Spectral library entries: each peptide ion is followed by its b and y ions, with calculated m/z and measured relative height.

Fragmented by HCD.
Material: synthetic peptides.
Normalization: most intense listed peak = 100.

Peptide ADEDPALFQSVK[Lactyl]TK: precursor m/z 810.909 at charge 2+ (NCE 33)
147.1128 : 13 [y1], 187.0713 : 38 [b2], 248.1605 : 15 [y2], 316.1139 : 12 [b3], 431.1409 : 19 [b4], 448.2766 : 40 [y3]
528.1936 : 5 [b5], 547.3450 : 13 [y4], 595.8426 : 33 [y10++], 599.2308 : 16 [b6], 634.3770 : 39 [y5], 653.3561 : 2 [y11++]
712.3148 : 17 [b7], 762.4356 : 38 [y6], 859.3832 : 4 [b8], 909.5040 : 100 [y7], 987.4418 : 2 [b9], 1022.5881 : 48 [y8]
1093.6252 : 26 [y9], 1190.6780 : 75 [y10], 1305.7048 : 11 [y11], 1434.7474 : 2 [y12]

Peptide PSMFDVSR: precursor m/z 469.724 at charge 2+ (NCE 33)
175.1190 : 20 [y1], 185.0921 : 23 [b2], 262.1510 : 5 [y2], 312.1610 : 1 [y5++], 316.1326 : 4 [b3], 361.2194 : 32 [y3]
463.2010 : 1 [b4], 476.2463 : 15 [y4], 578.2279 : 1 [b5], 623.3148 : 36 [y5], 754.3552 : 38 [y6], 841.3873 : 100 [y7]

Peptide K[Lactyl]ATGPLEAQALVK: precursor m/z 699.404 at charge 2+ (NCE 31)
147.1128 : 64 [y1], 246.1812 : 30 [y2], 272.1605 : 100 [b2], 320.6869 : 1 [b6++], 359.2653 : 9 [y3], 373.2082 : 81 [b3]
385.2082 : 20 [b7++], 420.7267 : 4 [b8++], 430.2296 : 12 [b4], 430.3024 : 11 [y4], 436.2660 : 4 [y8++], 484.7924 : 37 [y9++]
513.3031 : 8 [y10++], 527.2824 : 3 [b5], 558.3610 : 7 [y5], 629.3981 : 31 [y6], 758.4407 : 29 [y7], 871.5247 : 5 [y8]
968.5048 : 3 [b9], 968.5775 : 37 [y9], 1025.5990 : 51 [y10], 1039.5419 : 3 [b10], 1126.6466 : 59 [y11], 1197.6837 : 11 [y12]

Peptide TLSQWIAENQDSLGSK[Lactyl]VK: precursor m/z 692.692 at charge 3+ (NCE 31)
147.1128 : 100 [y1], 215.1390 : 55 [b2], 246.1812 : 22 [y2], 267.1683 : 2 [y4++], 302.1711 : 17 [b3], 352.2211 : 6 [y6++]
446.2973 : 19 [y3], 533.3293 : 10 [y4], 590.3508 : 62 [y5], 616.3090 : 26 [b5], 638.8226 : 2 [y11++], 703.4349 : 29 [y6]
790.4669 : 18 [y7], 800.4301 : 7 [b7], 905.4938 : 27 [y8], 929.4727 : 7 [b8], 1033.5524 : 17 [y9], 1147.5953 : 3 [y10]
1347.6750 : 1 [y12]

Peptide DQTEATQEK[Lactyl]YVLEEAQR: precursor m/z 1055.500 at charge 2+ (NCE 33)
175.1190 : 35 [y1], 244.0928 : 69 [b2], 303.1775 : 15 [y2], 345.1405 : 24 [b3], 374.2146 : 45 [y3], 474.1831 : 16 [b4]
503.2572 : 38 [y4], 545.2202 : 9 [b5], 632.2998 : 43 [y5], 646.2679 : 8 [b6], 745.3839 : 99 [y6], 844.4523 : 60 [y7]
1007.5156 : 100 [y8], 1103.4851 : 8 [b9], 1207.6317 : 74 [y9], 1336.6743 : 77 [y10], 1464.7329 : 63 [y11], 1565.7805 : 90 [y12]
1636.8177 : 43 [y13], 1866.9080 : 10 [y15]

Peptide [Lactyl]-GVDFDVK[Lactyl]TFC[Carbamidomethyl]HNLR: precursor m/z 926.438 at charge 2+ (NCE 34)
175.1190 : 88 [y1], 229.1183 : 100 [b2], 288.2030 : 16 [y2], 344.1452 : 100 [b3], 402.2459 : 22 [y3], 491.2137 : 35 [b4]
539.3049 : 46 [y4], 606.2406 : 32 [b5]

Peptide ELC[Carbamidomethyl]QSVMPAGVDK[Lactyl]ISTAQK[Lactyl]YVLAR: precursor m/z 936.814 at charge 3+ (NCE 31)
175.1190 : 37 [y1], 243.1339 : 21 [b2], 246.1561 : 34 [y2], 359.2401 : 21 [y3], 411.2476 : 13 [y6++], 458.3085 : 10 [y4]
621.3719 : 33 [y5], 821.4880 : 19 [y6], 844.4052 : 2 [b15++], 848.3641 : 6 [b7], 868.4831 : 6 [y14++], 932.5124 : 4 [y16++]
949.5466 : 17 [y7], 981.0388 : 2 [y17++], 1020.5837 : 43 [y8], 1073.4755 : 8 [b10], 1121.6313 : 23 [y9], 1208.6633 : 100 [y10]
1321.7474 : 15 [y11], 1521.8635 : 1 [y12], 1636.8905 : 2 [y13], 1792.9803 : 1 [y15]

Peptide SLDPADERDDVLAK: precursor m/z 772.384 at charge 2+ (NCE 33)
147.1128 : 24 [y1], 201.1234 : 19 [b2], 218.1499 : 32 [y2], 316.1503 : 11 [b3], 331.2340 : 10 [y3], 408.7323 : 1 [y7++]
413.2031 : 1 [b4], 430.3024 : 10 [y4], 473.2536 : 8 [y8++], 484.2402 : 1 [b5], 530.7671 : 1 [y9++], 545.3293 : 3 [y5]
557.7360 : 2 [b10++], 566.2856 : 1 [y10++], 599.2672 : 2 [b6], 607.2702 : 3 [b11++], 614.8120 : 100 [y11++], 660.3563 : 1 [y6]
663.8123 : 2 [b12++], 672.3255 : 9 [y12++], 728.8676 : 1 [y13++], 816.4574 : 3 [y7], 884.4108 : 1 [b8], 945.5000 : 12 [y8]
999.4378 : 2 [b9], 1060.5270 : 4 [y9], 1114.4647 : 21 [b10], 1131.5641 : 5 [y10], 1213.5331 : 20 [b11], 1228.6168 : 31 [y11]
1326.6172 : 16 [b12], 1343.6438 : 9 [y12], 1397.6543 : 12 [b13]

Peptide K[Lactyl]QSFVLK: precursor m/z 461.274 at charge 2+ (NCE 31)
147.1128 : 100 [y1], 260.1969 : 62 [y2], 282.1448 : 1 [b4++], 297.1865 : 1 [y5++], 329.1819 : 53 [b2], 359.2653 : 17 [y3]
361.2158 : 4 [y6++], 416.2140 : 17 [b3], 506.3337 : 11 [y4], 563.2824 : 15 [b4], 593.3657 : 90 [y5], 662.3508 : 13 [b5]
721.4243 : 36 [y6], 775.4349 : 2 [b6]

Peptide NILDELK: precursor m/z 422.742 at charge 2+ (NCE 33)
147.1128 : 60 [y1], 228.1343 : 13 [b2], 260.1969 : 62 [y2], 389.2395 : 20 [y3], 504.2664 : 66 [y4], 617.3505 : 100 [y5]
730.4345 : 4 [y6]